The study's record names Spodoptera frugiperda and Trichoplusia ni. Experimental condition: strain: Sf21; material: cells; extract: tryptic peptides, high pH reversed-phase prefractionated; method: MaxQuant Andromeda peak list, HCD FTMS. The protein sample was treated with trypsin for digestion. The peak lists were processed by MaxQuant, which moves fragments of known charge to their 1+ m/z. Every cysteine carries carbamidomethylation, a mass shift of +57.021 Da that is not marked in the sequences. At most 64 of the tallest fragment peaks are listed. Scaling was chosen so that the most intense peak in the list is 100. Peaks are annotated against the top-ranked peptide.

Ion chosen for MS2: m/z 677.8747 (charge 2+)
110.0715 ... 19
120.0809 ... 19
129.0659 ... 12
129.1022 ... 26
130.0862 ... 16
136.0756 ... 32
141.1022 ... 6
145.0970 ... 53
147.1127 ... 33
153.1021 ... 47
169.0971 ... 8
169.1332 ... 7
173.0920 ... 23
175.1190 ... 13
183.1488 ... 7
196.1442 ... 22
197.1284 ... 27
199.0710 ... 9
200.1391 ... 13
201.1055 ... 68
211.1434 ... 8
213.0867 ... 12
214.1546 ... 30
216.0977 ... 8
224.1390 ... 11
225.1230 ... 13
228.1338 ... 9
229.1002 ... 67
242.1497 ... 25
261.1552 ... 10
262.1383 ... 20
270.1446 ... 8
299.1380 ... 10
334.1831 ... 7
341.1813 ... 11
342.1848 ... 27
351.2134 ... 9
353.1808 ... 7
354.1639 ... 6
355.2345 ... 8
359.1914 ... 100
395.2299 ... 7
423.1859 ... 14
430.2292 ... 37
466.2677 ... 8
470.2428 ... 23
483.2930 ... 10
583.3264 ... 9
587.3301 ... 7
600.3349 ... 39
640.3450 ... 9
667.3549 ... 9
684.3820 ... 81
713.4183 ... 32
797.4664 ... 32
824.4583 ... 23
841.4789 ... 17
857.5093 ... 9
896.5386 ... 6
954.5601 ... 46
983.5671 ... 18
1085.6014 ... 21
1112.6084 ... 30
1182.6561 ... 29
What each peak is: 147.11 = y1 | 262.14 = y2 | 359.19 = y3 | 430.23 = y4 | 600.33 = y6 | 713.42 = y7 | 841.48 = y8 | 954.56 = y9 | 1085.60 = y10 | 1182.66 = y11 | 173.09 = b2 | 270.14 = b3 | 129.10 = y1-H2O | 130.09 = y1-NH3 | 341.18 = y3-H2O | 824.46 = y8-NH3 | 145.10 = a2 | 242.15 = a3 | 342.18 = int. PML | 355.23 = int. LQL | 470.24 = int. PMLQ | 583.33 = int. PMLQL | 640.35 = int. PMLQLG
Suggested sequence: TAPMLQLGLAPDK
Confidence in the match: almost certain
Mods: none
Theoretical neutral mass: 1353.7326 Da
Bonds covered: 10 of 12
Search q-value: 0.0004
Precursor neutral mass: 1353.735 Da
Order not shown by the fragments: T1-A2, G8-L9